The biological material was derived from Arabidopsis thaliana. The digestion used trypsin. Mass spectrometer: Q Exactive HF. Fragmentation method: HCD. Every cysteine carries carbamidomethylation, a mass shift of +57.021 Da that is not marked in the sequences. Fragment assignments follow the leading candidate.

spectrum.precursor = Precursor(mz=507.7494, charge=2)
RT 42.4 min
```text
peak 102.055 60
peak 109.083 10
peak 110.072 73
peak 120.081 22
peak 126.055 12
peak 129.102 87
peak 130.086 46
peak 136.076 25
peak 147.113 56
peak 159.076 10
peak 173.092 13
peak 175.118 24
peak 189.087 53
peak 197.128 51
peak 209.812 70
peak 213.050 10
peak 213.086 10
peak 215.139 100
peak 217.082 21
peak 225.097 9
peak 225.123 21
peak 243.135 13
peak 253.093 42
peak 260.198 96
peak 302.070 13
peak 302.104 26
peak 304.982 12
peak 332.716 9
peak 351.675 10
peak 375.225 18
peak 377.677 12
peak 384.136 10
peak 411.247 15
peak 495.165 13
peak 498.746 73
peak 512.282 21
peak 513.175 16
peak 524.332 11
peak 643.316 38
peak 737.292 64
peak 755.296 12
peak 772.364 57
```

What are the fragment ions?
147.113 (y1) | 260.198 (y2) | 375.225 (y3) | 512.282 (y4) | 643.316 (y5) | 772.364 (y6) | 243.135 (b2) | 755.296 (b6) | 129.102 (y1-H2O) | 130.086 (y1-NH3) | 377.677 (y6-H2O++) | 225.123 (b2-H2O) | 737.292 (b6-H2O) | 102.055 (a1) | 215.139 (a2) | 498.746 (p-H2O++) | 225.097 (internal-HD-CO) | 253.093 (internal-HD) | 384.136 (internal-MHD) | 513.175 (internal-EMHD) | 110.072 (immonium H)

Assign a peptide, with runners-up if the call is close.
1. ELEMHDLK [0.99]

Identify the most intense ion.
It is a2 at m/z 215.139: the first 2 residues (EL), charge 1+, minus CO.

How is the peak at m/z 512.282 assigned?
The ion y4 gives the peak at m/z 512.282; it corresponds to the last 4 residues (HDLK), charge 1+.

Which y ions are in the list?
y1, y2, y3, y4, y5 and y6.

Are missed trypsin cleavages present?
No missed sites.